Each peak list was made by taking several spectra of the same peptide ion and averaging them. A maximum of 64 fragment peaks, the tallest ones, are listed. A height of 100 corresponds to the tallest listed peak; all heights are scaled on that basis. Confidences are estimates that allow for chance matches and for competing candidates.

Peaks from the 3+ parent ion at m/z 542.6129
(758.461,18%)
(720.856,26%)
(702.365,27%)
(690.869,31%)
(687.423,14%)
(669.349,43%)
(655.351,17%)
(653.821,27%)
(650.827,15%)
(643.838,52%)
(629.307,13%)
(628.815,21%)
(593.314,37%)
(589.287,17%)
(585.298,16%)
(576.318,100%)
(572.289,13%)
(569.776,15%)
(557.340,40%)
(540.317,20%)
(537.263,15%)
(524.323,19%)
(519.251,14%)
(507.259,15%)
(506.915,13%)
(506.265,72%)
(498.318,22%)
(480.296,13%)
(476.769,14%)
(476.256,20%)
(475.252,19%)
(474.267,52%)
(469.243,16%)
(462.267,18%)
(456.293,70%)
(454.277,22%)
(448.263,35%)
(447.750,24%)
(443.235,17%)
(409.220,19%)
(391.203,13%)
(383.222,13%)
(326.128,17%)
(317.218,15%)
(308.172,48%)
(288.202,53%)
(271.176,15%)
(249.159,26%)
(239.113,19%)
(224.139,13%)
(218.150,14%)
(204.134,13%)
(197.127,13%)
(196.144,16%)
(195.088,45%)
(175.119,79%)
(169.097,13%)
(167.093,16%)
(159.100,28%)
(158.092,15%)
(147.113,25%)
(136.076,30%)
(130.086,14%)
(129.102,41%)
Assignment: IGHTVEREDTPAI(diox)R
Probability correct: 0.90
Modified residues: dioxidation on I13 | Molecular formula: C67H112N22O25 | Share of listed intensity explained: 14% | Bonds covered: 6 of 13
Assigned peaks: y1-NH3 = 158.092, y1 = 175.119, b3 = 308.172, b4 = 409.220, b9 2+ = 519.251, b10 2+ = 569.776, y11-H2O 2+ = 650.827, b12 2+ = 653.821

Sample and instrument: organism=Escherichia coli. Tandem mass spectra were obtained by HCD.